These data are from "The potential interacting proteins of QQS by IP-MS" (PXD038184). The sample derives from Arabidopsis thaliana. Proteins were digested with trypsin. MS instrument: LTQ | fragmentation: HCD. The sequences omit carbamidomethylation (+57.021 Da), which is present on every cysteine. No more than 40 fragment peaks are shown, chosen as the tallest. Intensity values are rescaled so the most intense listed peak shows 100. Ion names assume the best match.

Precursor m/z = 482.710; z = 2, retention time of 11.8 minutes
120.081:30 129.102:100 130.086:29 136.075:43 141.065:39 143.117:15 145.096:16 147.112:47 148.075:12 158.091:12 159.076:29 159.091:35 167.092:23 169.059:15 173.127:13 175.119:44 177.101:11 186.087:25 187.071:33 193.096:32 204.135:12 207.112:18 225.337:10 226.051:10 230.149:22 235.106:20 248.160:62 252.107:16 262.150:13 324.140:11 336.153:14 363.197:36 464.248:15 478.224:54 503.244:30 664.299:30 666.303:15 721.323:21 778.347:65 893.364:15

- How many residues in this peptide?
  Length: 9 residues.

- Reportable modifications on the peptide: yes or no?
  No, none to report.

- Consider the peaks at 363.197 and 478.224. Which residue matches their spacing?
  The two peaks differ by 115.027; this matches aspartate (D), residue mass 115.027.

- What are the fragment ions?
    175.12 y1 +R
  262.15 y2 +S
  363.20 y3 +T
  478.22 y4 +D
  664.30 y5 +W
  721.32 y6 +G
  778.35 y7 +G
  893.36 y8 +D
  187.07 b2 +AD
  158.09 y1-NH3
  324.14 y5-NH3 2+
  169.06 b2-H2O
  159.08 a2
  159.09 imm W

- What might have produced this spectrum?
  - ADGGWDTSR (confidence 99%)

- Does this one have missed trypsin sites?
  Zero.